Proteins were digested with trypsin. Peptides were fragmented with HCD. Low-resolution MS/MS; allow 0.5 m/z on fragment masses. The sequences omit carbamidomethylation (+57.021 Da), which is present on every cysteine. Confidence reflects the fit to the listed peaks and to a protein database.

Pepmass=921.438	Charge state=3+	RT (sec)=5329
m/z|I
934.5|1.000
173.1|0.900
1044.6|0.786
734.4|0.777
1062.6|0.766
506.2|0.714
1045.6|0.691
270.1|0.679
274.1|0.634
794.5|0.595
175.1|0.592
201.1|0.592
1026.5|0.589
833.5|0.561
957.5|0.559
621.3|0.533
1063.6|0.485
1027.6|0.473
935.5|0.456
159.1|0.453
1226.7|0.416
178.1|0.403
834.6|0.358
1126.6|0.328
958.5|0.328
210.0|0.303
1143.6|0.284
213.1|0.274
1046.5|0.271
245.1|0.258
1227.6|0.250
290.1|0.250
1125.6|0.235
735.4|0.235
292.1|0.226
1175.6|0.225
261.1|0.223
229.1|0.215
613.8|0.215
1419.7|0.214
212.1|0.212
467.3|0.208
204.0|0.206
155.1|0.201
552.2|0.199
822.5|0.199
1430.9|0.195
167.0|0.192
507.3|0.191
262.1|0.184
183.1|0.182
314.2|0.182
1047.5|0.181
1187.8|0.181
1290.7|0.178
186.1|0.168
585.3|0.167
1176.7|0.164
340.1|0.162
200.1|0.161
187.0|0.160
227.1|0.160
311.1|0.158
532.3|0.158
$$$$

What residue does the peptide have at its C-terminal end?
Arginine, R.

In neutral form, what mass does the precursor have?
It comes to 2761.292 Da, via (m/z − 1.00728) × 3.

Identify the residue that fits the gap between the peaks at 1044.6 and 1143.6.
Delta = 99.0; match: valine (V) (residue mass 99.1).

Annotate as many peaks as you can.
| m/z | ion |
|---|---|
| 934.5 | y8 |
| 1044.6 | b9 |
| 734.4 | y6 |
| 1062.6 | y9 |
| 506.2 | y4 |
| 794.5 | b7 or b14²⁺ |
| 175.1 | y1 |
| 1026.5 | b9-H2O |
| 833.5 | y7 |
| 957.5 | b8 |
| 621.3 | y5 |
| 1063.6 | y9+i |
| 1027.6 | b9-H2O+i |
| 935.5 | y8+i |
| 834.6 | y7+i |
| 958.5 | b8+i |
| 1143.6 | b10 |
| 290.1 | y2 |
| 1125.6 | b10-H2O or y20-H2O²⁺ |
| 735.4 | y6+i |
| 1175.6 | y10 |
| 1419.7 | y12 |
| 467.3 | a4 |
| 552.2 | b5 |
| 507.3 | y4+i |
| 1290.7 | y11 |
| 1176.7 | y10+i |
| 340.1 | b3-H2O |
| 311.1 | y5²⁺ |

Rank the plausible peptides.
LEDHGLEYSVTVEDLQTVLDSEDR
Match probability: 99%

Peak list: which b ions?
b5, b8, b9 and b10.

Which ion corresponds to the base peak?
m/z 934.5 corresponds to y8, i.e. the last 8 residues (TVLDSEDR), charge 1+.